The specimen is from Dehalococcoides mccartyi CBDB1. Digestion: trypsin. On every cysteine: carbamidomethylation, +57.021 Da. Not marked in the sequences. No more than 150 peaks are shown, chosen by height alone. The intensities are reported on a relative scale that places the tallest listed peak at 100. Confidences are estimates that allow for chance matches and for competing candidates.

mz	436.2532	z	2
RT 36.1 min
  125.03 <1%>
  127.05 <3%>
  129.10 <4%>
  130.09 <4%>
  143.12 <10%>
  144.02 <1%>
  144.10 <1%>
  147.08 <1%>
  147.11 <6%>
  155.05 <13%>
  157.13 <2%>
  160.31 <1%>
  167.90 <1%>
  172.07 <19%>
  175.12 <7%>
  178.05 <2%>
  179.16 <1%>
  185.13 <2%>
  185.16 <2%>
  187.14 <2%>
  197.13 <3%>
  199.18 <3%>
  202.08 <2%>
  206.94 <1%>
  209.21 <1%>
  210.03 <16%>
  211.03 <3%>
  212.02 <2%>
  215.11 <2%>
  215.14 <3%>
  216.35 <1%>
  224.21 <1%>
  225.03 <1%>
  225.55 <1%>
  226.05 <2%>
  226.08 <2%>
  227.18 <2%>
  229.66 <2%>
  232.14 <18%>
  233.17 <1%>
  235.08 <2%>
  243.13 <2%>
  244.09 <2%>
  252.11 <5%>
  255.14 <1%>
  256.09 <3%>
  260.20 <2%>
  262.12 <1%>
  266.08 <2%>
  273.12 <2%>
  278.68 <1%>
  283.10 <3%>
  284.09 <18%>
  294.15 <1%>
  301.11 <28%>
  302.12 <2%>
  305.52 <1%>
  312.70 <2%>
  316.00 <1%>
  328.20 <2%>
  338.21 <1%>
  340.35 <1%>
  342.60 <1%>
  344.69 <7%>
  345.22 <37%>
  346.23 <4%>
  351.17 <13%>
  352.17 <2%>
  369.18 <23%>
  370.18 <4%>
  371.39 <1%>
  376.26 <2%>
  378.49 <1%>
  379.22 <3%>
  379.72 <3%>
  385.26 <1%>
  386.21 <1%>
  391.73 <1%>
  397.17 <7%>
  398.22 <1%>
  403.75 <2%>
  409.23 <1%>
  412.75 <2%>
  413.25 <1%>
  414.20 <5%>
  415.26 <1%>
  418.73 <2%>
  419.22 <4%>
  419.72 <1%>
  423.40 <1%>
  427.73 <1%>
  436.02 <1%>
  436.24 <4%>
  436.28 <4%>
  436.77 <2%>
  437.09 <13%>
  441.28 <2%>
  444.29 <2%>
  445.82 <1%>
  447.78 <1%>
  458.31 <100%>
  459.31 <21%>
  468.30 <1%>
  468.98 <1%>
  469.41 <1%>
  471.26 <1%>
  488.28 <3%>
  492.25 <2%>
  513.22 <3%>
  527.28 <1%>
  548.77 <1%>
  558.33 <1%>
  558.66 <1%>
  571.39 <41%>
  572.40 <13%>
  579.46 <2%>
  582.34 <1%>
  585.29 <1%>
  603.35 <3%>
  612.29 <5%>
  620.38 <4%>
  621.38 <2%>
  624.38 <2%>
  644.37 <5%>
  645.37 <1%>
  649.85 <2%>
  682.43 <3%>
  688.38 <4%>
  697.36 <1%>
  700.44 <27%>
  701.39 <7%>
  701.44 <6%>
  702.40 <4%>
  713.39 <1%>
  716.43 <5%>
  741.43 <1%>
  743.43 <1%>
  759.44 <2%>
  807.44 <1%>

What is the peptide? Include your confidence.
#1 GNEIIIGR (90%)
#2 GNELLIGR (5%)
I/L variants: identical fragment masses.

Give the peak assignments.
155.05 → b2-NH3
172.07 → b2
175.12 → y1
199.18 → internal II-CO
215.11 → y2-NH3
215.14 → internal EI-CO
226.08 → internal NE-H2O
227.18 → internal II
229.66 → y4++
232.14 → y2
243.13 → internal EI
244.09 → internal NE
273.12 → a3
283.10 → b3-H2O
284.09 → b3-NH3
301.11 → b3
302.12 → b3 isotope
328.20 → y3-NH3
345.22 → y3
346.23 → y3 isotope
386.21 → a4
397.17 → b4-NH3
414.20 → b4
441.28 → y4-NH3
458.31 → y4
459.31 → y4 isotope
527.28 → b5
571.39 → y5
572.40 → y5 isotope
682.43 → y6-H2O
700.44 → y6
701.44 → y6 isotope